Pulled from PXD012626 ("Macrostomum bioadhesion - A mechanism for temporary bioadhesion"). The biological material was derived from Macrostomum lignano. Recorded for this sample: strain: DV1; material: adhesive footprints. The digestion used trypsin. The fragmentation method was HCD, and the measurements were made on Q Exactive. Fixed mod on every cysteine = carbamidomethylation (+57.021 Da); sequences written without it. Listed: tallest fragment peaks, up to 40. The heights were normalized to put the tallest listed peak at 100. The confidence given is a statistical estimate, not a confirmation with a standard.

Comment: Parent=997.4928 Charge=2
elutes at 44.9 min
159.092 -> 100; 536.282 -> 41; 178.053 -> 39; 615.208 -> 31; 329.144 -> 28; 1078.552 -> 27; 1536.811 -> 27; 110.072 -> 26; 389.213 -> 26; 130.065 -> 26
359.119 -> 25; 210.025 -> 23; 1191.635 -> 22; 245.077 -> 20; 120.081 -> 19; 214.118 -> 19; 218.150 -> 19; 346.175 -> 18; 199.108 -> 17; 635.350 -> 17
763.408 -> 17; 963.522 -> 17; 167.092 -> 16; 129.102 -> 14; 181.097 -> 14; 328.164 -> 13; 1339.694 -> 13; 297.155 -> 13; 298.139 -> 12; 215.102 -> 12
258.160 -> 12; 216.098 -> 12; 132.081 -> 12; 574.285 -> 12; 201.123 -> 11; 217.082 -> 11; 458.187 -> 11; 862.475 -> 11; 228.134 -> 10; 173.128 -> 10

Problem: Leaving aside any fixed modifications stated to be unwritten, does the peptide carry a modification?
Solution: No modification to report.

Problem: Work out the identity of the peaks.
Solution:
536.28	y5
329.14	b4
1078.55	y10
1536.81	y14
389.21	y4
1191.64	y11
120.08	immonium F
214.12	b3
218.15	y2
346.18	PTF internal
635.35	y6
763.41	y7
963.52	y9
129.10	y1-18
328.16	PTF-18 internal
574.29	PTFLD internal
201.12	y2-17
458.19	b5
862.48	y8

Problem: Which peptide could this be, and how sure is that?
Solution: GGVDEPTFLDTVQVFGNAK - 0.99